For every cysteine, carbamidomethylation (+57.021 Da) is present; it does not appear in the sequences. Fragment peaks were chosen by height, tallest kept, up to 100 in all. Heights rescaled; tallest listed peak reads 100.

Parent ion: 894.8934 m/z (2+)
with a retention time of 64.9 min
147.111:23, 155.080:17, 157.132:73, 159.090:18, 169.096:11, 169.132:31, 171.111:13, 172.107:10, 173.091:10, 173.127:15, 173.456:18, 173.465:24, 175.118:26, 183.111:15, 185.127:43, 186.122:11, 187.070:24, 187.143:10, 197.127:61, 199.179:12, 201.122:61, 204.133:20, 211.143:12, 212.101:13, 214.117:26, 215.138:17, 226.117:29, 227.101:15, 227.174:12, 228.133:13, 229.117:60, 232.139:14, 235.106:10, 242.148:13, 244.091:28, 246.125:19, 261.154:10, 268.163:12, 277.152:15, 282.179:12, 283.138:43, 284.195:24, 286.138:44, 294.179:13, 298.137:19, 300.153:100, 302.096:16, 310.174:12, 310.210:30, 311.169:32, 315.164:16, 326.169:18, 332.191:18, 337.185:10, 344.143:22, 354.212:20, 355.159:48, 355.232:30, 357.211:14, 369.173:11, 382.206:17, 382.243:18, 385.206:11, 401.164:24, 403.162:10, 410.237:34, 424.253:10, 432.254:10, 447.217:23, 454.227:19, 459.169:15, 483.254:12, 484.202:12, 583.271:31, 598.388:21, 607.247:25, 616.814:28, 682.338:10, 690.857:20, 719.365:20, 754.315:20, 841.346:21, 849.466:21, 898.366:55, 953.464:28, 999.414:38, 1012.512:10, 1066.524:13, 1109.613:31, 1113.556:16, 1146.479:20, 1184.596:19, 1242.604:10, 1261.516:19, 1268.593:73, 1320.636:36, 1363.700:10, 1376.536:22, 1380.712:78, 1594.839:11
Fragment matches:
- y(1) +K, 147.111
- y(2) +G, 204.133
- y(3) +Q, 332.191
- y(4) +D, 447.217
- y(5) +C, 607.247
- y(6) +F, 754.315
- y(7) +S, 841.346
- y(8) +G, 898.366
- y(9) +T, 999.414
- y(10) +F, 1146.479
- y(11) +D, 1261.516
- y(12) +D, 1376.536
- b(2) +AI, 185.127
- b(3) +D, 300.153
- y(2)-H2O, 186.122
- y(3)-NH3, 315.164
- a(2), 157.132
- DLD internal, 344.143
- DLDD internal, 459.169
Proposed peptide: AIDLDDFTGSFCDQGK
Match probability: 0.99
Modified residues: only the fixed ones; Formula: C76H113N19O29S; Error: +2.8 ppm; Intensity explained: 25%; Backbone bonds with an ion: 14 of 15; Neutral mass: 1787.772 Da; Termini: one end was not made by the enzyme; Order not shown by the fragments: A1-I2

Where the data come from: Fecal and culture pellets lysed in SDS/DTT with sonication, TCA/acetone precipitation, urea resolubilisation, iodoacetamide alkylation, FASP trypsin digestion, desalting; spike-in mixes analysed by nanoLC-MS/MS (XSelect CSH C18) on Orbitrap Fusion in DDA mode. Sample conditions: organism: mouse gut microbiome with Escherichia coli spike-in; material: feces peptides spiked with E. coli peptides; treatment: 13C-labeled E. coli peptide spike-in; dose: 50 atom% 13C. The proteins had been digested by trypsin. Fragmentation by HCD; spectra measured on Orbitrap Fusion.